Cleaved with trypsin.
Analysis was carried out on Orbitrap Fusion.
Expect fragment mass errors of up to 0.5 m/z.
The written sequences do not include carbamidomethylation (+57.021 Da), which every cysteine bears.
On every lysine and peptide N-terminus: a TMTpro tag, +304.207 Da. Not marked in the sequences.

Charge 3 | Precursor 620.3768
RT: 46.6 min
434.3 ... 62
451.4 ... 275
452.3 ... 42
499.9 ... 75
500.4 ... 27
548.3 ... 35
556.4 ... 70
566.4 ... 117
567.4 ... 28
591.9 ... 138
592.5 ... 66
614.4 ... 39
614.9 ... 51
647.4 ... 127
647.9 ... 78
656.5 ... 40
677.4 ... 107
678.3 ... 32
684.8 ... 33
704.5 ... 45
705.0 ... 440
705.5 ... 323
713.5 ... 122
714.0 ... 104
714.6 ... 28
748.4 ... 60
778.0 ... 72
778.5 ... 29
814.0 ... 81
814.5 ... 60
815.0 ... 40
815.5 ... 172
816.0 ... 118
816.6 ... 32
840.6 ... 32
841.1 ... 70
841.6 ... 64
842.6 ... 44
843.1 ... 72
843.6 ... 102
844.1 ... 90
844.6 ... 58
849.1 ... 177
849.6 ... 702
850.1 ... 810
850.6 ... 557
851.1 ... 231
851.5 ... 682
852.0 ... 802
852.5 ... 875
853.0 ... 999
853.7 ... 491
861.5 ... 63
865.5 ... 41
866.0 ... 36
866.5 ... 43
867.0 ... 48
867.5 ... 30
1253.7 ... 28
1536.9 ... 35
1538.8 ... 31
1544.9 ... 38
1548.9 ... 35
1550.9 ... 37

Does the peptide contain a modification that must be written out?
Modifications to report: none.

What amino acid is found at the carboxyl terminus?
Lysine [K].

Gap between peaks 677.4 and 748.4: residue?
Observed difference: 71.0. Matching residue: alanine (A). Residue mass: 71.0.

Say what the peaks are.
451.4  y_1 +K
566.4  y_2 +D
499.9  y_3^2+ +K
556.4  y_4^2+ +L
591.9  y_5^2+ +A
656.5  y_6^2+ +E
713.5  y_7^2+ +N
677.4  b_3 +ENE
748.4  b_4 +A
861.5  b_5 +L
705.0  b_7^2+ +KD
843.6  b_5-H2O
647.4  b_6^2+ or y_6-H2O^2+
452.3  y_1 M+1
567.4  y_2 M+1
678.3  b_3 M+1

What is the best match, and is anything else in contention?
ENEALKDK
Confidence: 99%

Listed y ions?
y1, y2, y3, y4, y5, y6 and y7.

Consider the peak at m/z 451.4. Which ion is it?
It is y_1 at m/z 451.4: the last residue (K), charge 1+.

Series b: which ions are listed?
b3, b4, b5 and b7.